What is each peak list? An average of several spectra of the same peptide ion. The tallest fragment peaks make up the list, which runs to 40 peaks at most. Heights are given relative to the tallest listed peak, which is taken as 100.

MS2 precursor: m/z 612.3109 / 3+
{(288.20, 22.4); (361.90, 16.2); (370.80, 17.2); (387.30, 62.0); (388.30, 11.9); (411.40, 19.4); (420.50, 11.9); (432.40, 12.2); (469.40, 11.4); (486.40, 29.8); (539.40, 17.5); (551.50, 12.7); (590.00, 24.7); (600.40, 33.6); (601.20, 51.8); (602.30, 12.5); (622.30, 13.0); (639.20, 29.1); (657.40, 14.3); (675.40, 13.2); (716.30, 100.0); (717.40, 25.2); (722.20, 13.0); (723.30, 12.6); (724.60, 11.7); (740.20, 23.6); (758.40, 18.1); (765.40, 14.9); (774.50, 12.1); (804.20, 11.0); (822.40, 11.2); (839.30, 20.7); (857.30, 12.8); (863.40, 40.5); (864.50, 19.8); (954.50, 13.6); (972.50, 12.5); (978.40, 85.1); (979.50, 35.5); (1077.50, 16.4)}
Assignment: EKDGNITVDFDDVVIR, 99%
Elemental formula: C79H127N21O29 | Calculated monoisotopic mass: 1833.9109 Da | Share of listed intensity explained: 73% | Bond coverage: 9 of 15 | Order taken from the database: E1-I6, I15-R16
Fragment annotation: {"y2": 288.20, "y3": 387.30, "y3 13C": 388.30, "y7²⁺": 432.40, "y4": 486.40, "y9²⁺": 539.40, "y10²⁺": 590.00, "y5": 601.20, "y5 13C": 602.30, "b6-H2O": 639.20, "b6": 657.40, "b12²⁺": 675.40, "y6": 716.30, "y6 13C": 717.40, "b7": 758.40, "b14-H2O²⁺": 765.40, "b14²⁺": 774.50, "b8": 857.30, "y7": 863.40, "y7 13C": 864.50, "b9": 972.50, "y8": 978.40, "y8 13C": 979.50, "y9": 1077.50}

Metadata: Species: Escherichia coli. Tandem mass spectra were obtained by CID. Fragments were measured at unit resolution, so match them within 0.5 m/z.